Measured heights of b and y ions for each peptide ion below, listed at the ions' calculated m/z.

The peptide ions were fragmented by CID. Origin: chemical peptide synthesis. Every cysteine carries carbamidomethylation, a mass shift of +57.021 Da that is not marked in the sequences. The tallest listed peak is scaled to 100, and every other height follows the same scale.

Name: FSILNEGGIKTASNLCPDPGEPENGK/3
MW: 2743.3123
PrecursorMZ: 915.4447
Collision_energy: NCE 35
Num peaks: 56
318.177 2 y(3)
348.192 2 b(3)
414.198 5 y(8)++
461.276 2 b(4)
471.712 2 y(9)++
520.238 17 y(10)++
530.295 1 b(10)++
544.273 32 y(5)
575.319 3 b(5)
600.253 18 y(11)++
616.338 2 b(12)++
656.796 5 y(12)++
659.854 1 b(13)++
673.315 3 y(6)
704.361 6 b(6)
713.817 3 y(13)++
716.875 3 b(14)++
730.337 3 y(7)
757.333 5 y(14)++
761.383 2 b(7)
773.417 15 b(15)++
792.852 7 y(15)++
818.404 3 b(8)
827.389 40 y(8)
843.375 7 y(16)++
853.433 21 b(16)++
901.959 3 b(17)++
907.423 6 y(17)++
931.488 7 b(9)
942.416 6 y(9)
959.472 21 b(18)++
963.965 6 y(18)++
992.476 5 y(19)++
1007.999 1 b(19)++
1020.986 15 y(20)++
1036.510 8 b(20)++
1039.469 100 y(10)
1059.583 4 b(10)
1085.508 7 y(21)++
1101.031 46 b(21)++
1142.529 16 y(22)++
1149.557 2 b(22)++
1160.631 2 b(11)
1199.500 26 y(11)
1214.078 3 b(23)++
1231.668 6 b(12)
1255.613 3 y(24)++
1271.100 3 b(24)++
1299.129 2 y(25)++
1299.611 5 b(25)++
1312.584 2 y(12)
1318.700 3 b(13)
1432.743 2 b(14)
1513.659 1 y(14)
1545.827 8 b(15)
1705.858 8 b(16)

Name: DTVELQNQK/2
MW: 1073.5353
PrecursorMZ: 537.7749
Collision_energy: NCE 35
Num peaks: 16
217.082 13 b(2)
275.171 4 y(2)
316.150 14 b(3)
380.203 1 y(6)++
389.214 65 y(3)
429.738 72 y(7)++
445.193 42 b(4)
480.261 3 y(8)++
517.273 64 y(4)
558.277 36 b(5)
630.357 73 y(5)
686.336 27 b(6)
759.400 100 y(6)
800.378 5 b(7)
858.468 29 y(7)
928.437 7 b(8)

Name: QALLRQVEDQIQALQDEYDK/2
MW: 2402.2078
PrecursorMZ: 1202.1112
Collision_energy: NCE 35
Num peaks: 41
425.203 9 y(3)
554.246 42 y(4)
582.372 7 b(5)
591.317 1 b(10)++
611.801 1 y(10)++
669.273 26 y(5)
710.431 3 b(6)
733.344 4 y(12)++
747.407 4 b(13)++
797.331 24 y(6)
803.949 1 b(14)++
809.499 11 b(7)
847.399 4 y(14)++
867.979 4 b(15)++
910.415 39 y(7)
911.429 11 y(15)++
925.492 7 b(16)++
938.542 25 b(8)
981.452 51 y(8)
989.479 7 y(16)++
1046.021 7 y(17)++
1053.569 96 b(9)
1071.545 9 b(18)++
1102.563 17 y(18)++
1109.511 36 y(9)
1129.058 32 b(19)++
1138.082 33 y(19)++
1181.627 16 b(10)
1222.595 12 y(10)
1294.711 29 b(11)
1350.654 100 y(11)
1422.770 28 b(12)
1465.681 36 y(12)
1493.807 21 b(13)
1594.723 9 y(13)
1606.891 26 b(14)
1693.792 7 y(14)
1734.950 8 b(15)
1821.850 3 y(15)
1849.977 22 b(16)
1979.019 8 b(17)

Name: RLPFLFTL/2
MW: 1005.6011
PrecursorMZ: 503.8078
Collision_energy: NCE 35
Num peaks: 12
233.150 31 y(2)
270.192 5 b(2)
314.202 2 b(5)++
380.218 21 y(3)
387.737 6 b(6)++
438.261 100 b(7)++
493.302 4 y(4)
514.314 5 b(4)
627.398 27 b(5)
737.423 6 y(6)
774.466 54 b(6)
875.514 23 b(7)

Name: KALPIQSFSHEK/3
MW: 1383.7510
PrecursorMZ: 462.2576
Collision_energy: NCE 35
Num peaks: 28
147.113 3 y(1)
200.139 17 b(2)
205.642 2 b(4)++
207.111 2 y(3)++
250.627 2 y(4)++
262.184 5 b(5)++
276.155 6 y(2)
313.223 14 b(3)
324.161 10 y(5)++
326.213 10 b(6)++
367.677 19 y(6)++
369.729 8 b(7)++
410.276 36 b(4)
413.214 11 y(3)
431.706 19 y(7)++
443.263 2 b(8)++
500.246 33 y(4)
523.360 57 b(5)
536.775 51 y(9)++
555.309 10 b(10)++
593.317 17 y(10)++
619.830 25 b(11)++
628.835 83 y(11)++
647.315 32 y(5)
651.419 11 b(6)
734.347 100 y(6)
738.451 5 b(7)
862.405 14 y(7)

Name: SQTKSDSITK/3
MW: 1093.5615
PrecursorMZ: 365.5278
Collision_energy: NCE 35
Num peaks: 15
147.113 1 y(1)
181.126 4 y(3)++
216.098 15 b(2)
248.160 4 y(2)
317.146 1 b(3)
324.153 4 b(6)++
325.671 3 y(6)++
389.719 3 y(7)++
424.211 3 b(8)++
440.243 100 y(8)++
445.241 4 b(4)
448.277 7 y(4)
474.735 3 b(9)++
504.272 3 y(9)++
650.336 6 y(6)

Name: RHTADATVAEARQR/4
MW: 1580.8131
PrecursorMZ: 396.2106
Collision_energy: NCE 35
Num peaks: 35
147.587 5 b(2)++
175.119 2 y(1)
198.111 11 b(3)++
230.143 1 y(3)++
233.630 8 b(4)++
265.662 76 y(4)++
277.159 4 y(7)+++
291.143 32 b(5)++
294.167 21 b(2)
303.178 2 y(2)
310.842 4 y(8)+++
326.662 11 b(6)++
330.183 2 y(5)++
334.521 3 y(9)+++
351.509 9 b(10)+++
365.701 37 y(6)++
372.863 1 y(10)+++
375.188 1 b(11)+++
377.186 12 b(7)++
415.236 53 y(7)++
426.720 4 b(8)++
430.225 4 y(12)+++
462.238 7 b(9)++
466.252 53 b(4)
469.908 1 b(13)+++
501.278 34 y(9)++
526.760 11 b(10)++
530.316 1 y(4)
558.791 100 y(10)++
581.279 5 b(5)
594.310 26 y(11)++
644.834 4 y(12)++
652.316 4 b(6)
753.364 2 b(7)
852.432 1 b(8)

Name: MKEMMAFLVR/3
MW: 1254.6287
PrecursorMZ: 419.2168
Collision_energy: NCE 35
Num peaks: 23
130.575 7 b(2)++
175.119 15 y(1)
260.143 7 b(2)
267.674 48 y(4)++
274.187 63 y(2)
303.192 30 y(5)++
326.137 26 b(5)++
361.655 59 b(6)++
368.712 11 y(6)++
387.271 89 y(3)
389.185 19 b(3)
434.233 4 y(7)++
435.190 22 b(7)++
491.732 19 b(8)++
498.754 11 y(8)++
520.226 11 b(4)
534.340 100 y(4)
541.266 11 b(9)++
562.801 26 y(9)++
605.377 41 y(5)
651.266 15 b(5)
722.303 26 b(6)
869.372 7 b(7)

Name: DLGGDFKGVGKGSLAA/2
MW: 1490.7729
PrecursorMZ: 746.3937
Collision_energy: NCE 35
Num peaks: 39
229.118 4 b(2)
286.140 3 b(3)
343.161 4 b(4)
351.711 1 y(8)++
361.208 1 y(4)
380.222 1 y(9)++
395.690 1 b(8)++
418.230 2 y(5)
444.269 3 y(10)++
445.224 5 b(9)++
458.188 12 b(5)
473.735 2 b(10)++
517.803 15 y(11)++
537.783 2 b(11)++
546.325 5 y(6)
566.293 5 b(12)++
575.317 8 y(12)++
603.346 26 y(7)
603.828 9 y(13)++
605.257 11 b(6)
609.809 10 b(13)++
632.338 34 y(14)++
666.351 12 b(14)++
688.880 74 y(15)++
701.870 100 b(15)++
702.414 31 y(8)
733.352 6 b(7)
759.436 25 y(9)
790.373 5 b(8)
887.531 12 y(10)
889.441 36 b(9)
946.463 12 b(10)
1034.599 29 y(11)
1074.558 16 b(11)
1131.579 4 b(12)
1149.626 5 y(12)
1206.648 3 y(13)
1218.611 3 b(13)
1263.669 4 y(14)

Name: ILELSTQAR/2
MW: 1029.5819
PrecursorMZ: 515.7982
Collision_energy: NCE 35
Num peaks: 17
175.119 2 y(1)
227.175 30 b(2)
246.156 9 y(2)
356.218 22 b(3)
374.215 7 y(3)
402.714 8 y(7)++
459.256 5 y(8)++
469.302 21 b(4)
475.262 18 y(4)
556.334 8 b(5)
562.294 41 y(5)
657.382 3 b(6)
675.378 37 y(6)
785.440 9 b(7)
804.421 100 y(7)
856.477 4 b(8)
917.505 3 y(8)

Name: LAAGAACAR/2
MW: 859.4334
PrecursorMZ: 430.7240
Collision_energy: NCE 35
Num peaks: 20
175.119 21 y(1)
185.128 46 b(2)
239.116 3 y(4)++
246.156 5 y(2)
256.166 16 b(3)
274.634 9 y(5)++
303.145 6 y(6)++
313.187 9 b(4)
338.663 62 y(7)++
374.182 12 y(8)++
384.224 35 b(5)
406.187 55 y(3)
455.261 13 b(6)
477.224 55 y(4)
548.261 16 y(5)
605.282 44 y(6)
615.292 13 b(7)
676.320 100 y(7)
686.329 3 b(8)
747.357 9 y(8)

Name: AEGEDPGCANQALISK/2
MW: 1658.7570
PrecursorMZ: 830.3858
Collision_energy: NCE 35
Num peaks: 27
347.229 7 y(3)
387.151 2 b(4)
460.313 4 y(4)
502.178 23 b(5)
502.763 4 y(9)++
531.350 5 y(5)
579.800 35 y(11)++
637.314 8 y(12)++
656.252 3 b(7)
659.409 3 y(6)
730.346 12 y(14)++
773.452 9 y(7)
794.867 2 y(15)++
816.283 6 b(8)
844.489 12 y(8)
887.320 4 b(9)
1001.363 2 b(10)
1004.519 5 y(9)
1061.541 6 y(10)
1129.422 3 b(11)
1158.594 100 y(11)
1200.459 4 b(12)
1273.620 13 y(12)
1313.543 9 b(13)
1426.627 11 b(14)
1459.685 1 y(14)
1513.659 2 b(15)

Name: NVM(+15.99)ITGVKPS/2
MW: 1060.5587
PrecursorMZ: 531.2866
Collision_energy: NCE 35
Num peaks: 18
203.103 16 y(2)
214.119 4 b(2)
331.198 27 y(3)
361.154 6 b(3)
424.731 6 y(8)++
430.266 5 y(4)
474.238 16 b(4)
478.765 100 b(9)++
487.287 12 y(5)
575.286 5 b(5)
588.335 10 y(6)
632.307 11 b(6)
701.419 8 y(7)
731.376 41 b(7)
848.455 21 y(8)
859.471 19 b(8)
947.523 3 y(9)
956.523 5 b(9)